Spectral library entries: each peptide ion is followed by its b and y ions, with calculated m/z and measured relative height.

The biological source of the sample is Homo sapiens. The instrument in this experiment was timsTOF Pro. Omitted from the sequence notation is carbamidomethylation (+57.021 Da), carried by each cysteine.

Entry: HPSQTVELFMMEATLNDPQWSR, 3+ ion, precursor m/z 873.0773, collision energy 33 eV
235.119 = 688 [b2]
325.666 = 552 [b6^2+]
390.188 = 594 [b7^2+]
446.730 = 494 [b8^2+]
448.230 = 546 [y3]
520.264 = 376 [b9^2+]
551.257 = 247 [b5]
585.784 = 558 [b10^2+]
650.326 = 429 [b6]
651.305 = 282 [b11^2+]
658.815 = 611 [y11^2+]
673.342 = 799 [y5]
715.826 = 681 [b12^2+]
751.344 = 617 [b13^2+]
779.368 = 635 [b7]
788.369 = 300 [y6]
801.868 = 999 [b14^2+]
892.452 = 288 [b8]
902.411 = 723 [y7]
972.945 = 329 [b17^2+]
1015.496 = 229 [y8]
1039.521 = 59 [b9]
1116.543 = 329 [y9]
1170.561 = 517 [b10]
1447.663 = 311 [y12]
1501.681 = 306 [b13]

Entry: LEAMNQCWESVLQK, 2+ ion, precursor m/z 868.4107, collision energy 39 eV
275.171 = 917 [y2]
314.171 = 577 [b3]
388.255 = 989 [y3]
445.212 = 216 [b4]
487.324 = 773 [y4]
574.356 = 690 [y5]
687.313 = 577 [b6]
703.398 = 319 [y6]
889.478 = 999 [y7]
1049.508 = 546 [y8]
1177.567 = 566 [y9]
1291.610 = 474 [y10]

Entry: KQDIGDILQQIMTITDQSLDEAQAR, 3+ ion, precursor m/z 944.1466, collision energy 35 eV
485.272 = 452 [b4]
509.252 = 611 [y9^2+]
542.293 = 517 [b5]
657.320 = 546 [b6]
673.831 = 470 [y12^2+]
689.321 = 141 [y6]
742.893 = 53 [b13^2+]
770.404 = 394 [b7]
789.875 = 405 [y14^2+]
802.405 = 141 [y7]
849.958 = 964 [b15^2+]
883.488 = 311 [b8]
889.437 = 359 [y8]
971.501 = 688 [b17^2+]
1011.547 = 347 [b9]
1017.496 = 106 [y9]
1071.559 = 999 [b19^2+]
1132.523 = 141 [y10]
1233.571 = 223 [y11]

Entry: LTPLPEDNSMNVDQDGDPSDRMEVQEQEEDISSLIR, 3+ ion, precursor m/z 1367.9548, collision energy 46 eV
215.139 = 999 [b2]
688.435 = 989 [y6]
766.398 = 874 [b7]
1061.547 = 94 [y9]
1131.039 = 884 [y19^2+]
1457.129 = 583 [b26^2+]
1669.737 = 520 [b15]

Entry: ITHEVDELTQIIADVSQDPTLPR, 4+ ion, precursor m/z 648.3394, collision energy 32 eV
272.172 = 343 [y2]
292.182 = 291 [y5^2+]
352.198 = 149 [b3]
385.256 = 466 [y3]
469.235 = 294 [b8^2+]
481.241 = 197 [b4]
486.303 = 524 [y4]
519.759 = 462 [b9^2+]
580.309 = 204 [b5]
583.356 = 999 [y5]
583.788 = 398 [b10^2+]
640.330 = 323 [b11^2+]
656.349 = 230 [y12^2+]
695.336 = 178 [b6]
696.872 = 301 [b12^2+]
698.383 = 126 [y6]
732.391 = 145 [b13^2+]
789.904 = 356 [b14^2+]
824.378 = 333 [b7]
826.442 = 145 [y7]
827.444 = 171 [y15^2+]
913.474 = 158 [y8]
937.463 = 197 [b8]
1012.542 = 165 [y9]
1038.510 = 220 [b9]
1055.555 = 78 [y19^2+]
1127.569 = 65 [y10]
1166.569 = 32 [b10]
1198.606 = 129 [y11]
1279.653 = 91 [b11]

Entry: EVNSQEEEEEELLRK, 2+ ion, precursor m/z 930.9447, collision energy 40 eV
303.214 = 712 [y2]
416.298 = 584 [y3]
529.382 = 489 [y4]
558.252 = 531 [b5]
658.425 = 999 [y5]
787.467 = 595 [y6]
916.510 = 574 [y7]
1045.552 = 638 [y8]
1174.595 = 96 [y9]
1203.465 = 797 [b10]
1303.638 = 96 [y10]

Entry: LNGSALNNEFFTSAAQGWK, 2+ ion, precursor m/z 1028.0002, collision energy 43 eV
390.214 = 999 [y3]
518.272 = 314 [y4]
589.309 = 342 [y5]
660.346 = 478 [y6]
670.352 = 599 [b7]
747.378 = 271 [y7]
784.395 = 435 [b8]
1142.563 = 285 [y10]
1271.605 = 442 [y11]

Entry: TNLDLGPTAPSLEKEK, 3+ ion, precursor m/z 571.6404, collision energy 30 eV
276.155 = 219 [y2]
323.692 = 519 [y5^2+]
329.182 = 156 [b3]
404.250 = 460 [y3]
415.735 = 999 [y7^2+]
444.209 = 258 [b4]
451.253 = 527 [y8^2+]
533.293 = 347 [y4]
550.303 = 652 [y10^2+]
557.293 = 468 [b5]
578.814 = 663 [y11^2+]
614.314 = 425 [b6]
635.356 = 367 [y12^2+]
646.377 = 195 [y5]
692.870 = 437 [y13^2+]
733.409 = 328 [y6]
749.412 = 371 [y14^2+]
806.433 = 226 [y15^2+]
812.415 = 144 [b8]
830.462 = 507 [y7]
901.499 = 238 [y8]
1002.547 = 281 [y9]
1099.599 = 148 [y10]
1156.621 = 277 [y11]

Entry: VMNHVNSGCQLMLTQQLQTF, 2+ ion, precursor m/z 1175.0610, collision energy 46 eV
395.193 = 908 [y3]
482.218 = 874 [b4]
508.277 = 307 [y4]
581.286 = 590 [b5]
636.335 = 613 [y5]
695.329 = 375 [b6]
764.394 = 568 [y6]
839.383 = 999 [b8]
865.441 = 976 [y7]
978.525 = 522 [y8]
999.414 = 238 [b9]
1109.566 = 749 [y9]
1127.472 = 681 [b10]
1240.556 = 102 [b11]
1350.709 = 250 [y11]
1585.728 = 375 [b14]

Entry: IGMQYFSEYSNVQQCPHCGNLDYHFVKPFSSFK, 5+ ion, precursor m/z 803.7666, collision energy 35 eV
420.734 = 353 [y7^2+]
430.212 = 287 [b4]
468.245 = 443 [y4]
593.275 = 515 [b5]
612.332 = 999 [y10^2+]
615.314 = 485 [y5]
693.864 = 586 [y11^2+]
712.366 = 305 [y6]
740.344 = 317 [b6]
827.376 = 664 [b7]
840.461 = 425 [y7]
939.530 = 485 [y8]
956.418 = 245 [b8]
973.467 = 455 [y16^2+]
1086.598 = 515 [y9]
1090.523 = 299 [y18^2+]
1119.482 = 742 [b9]
1223.657 = 317 [y10]
1320.557 = 515 [b11]

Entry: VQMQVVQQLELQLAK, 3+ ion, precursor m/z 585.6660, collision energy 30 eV
228.134 = 624 [b2]
331.234 = 999 [y3]
359.175 = 464 [b3]
459.293 = 731 [y4]
487.233 = 642 [b4]
572.377 = 357 [y5]
586.302 = 508 [b5]
685.370 = 562 [b6]
701.419 = 598 [y6]
814.503 = 428 [y7]
942.562 = 713 [y8]
1070.620 = 89 [y9]

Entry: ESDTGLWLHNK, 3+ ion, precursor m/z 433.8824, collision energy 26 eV
217.082 = 939 [b2]
261.156 = 764 [y2]
349.193 = 613 [y5^2+]
398.215 = 802 [y3]
405.735 = 863 [y6^2+]
434.245 = 779 [y7^2+]
484.769 = 605 [y8^2+]
511.299 = 235 [y4]
697.378 = 999 [y5]
810.462 = 325 [y6]
867.484 = 68 [y7]
968.531 = 159 [y8]

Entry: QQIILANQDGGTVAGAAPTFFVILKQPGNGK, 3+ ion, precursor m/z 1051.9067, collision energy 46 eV
257.124 = 757 [b2]
370.208 = 580 [b3]
375.199 = 830 [y4]
472.251 = 467 [y5]
483.293 = 813 [b4]
600.310 = 636 [y6]
667.414 = 628 [b6]
728.405 = 427 [y7]
773.443 = 926 [y14^2+]
781.457 = 218 [b7]
841.489 = 999 [y8]
872.991 = 910 [y17^2+]
908.509 = 491 [y18^2+]
909.515 = 266 [b8]
1065.589 = 741 [y22^2+]
1123.102 = 411 [y23^2+]
1244.153 = 258 [y25^2+]
1347.778 = 81 [y12]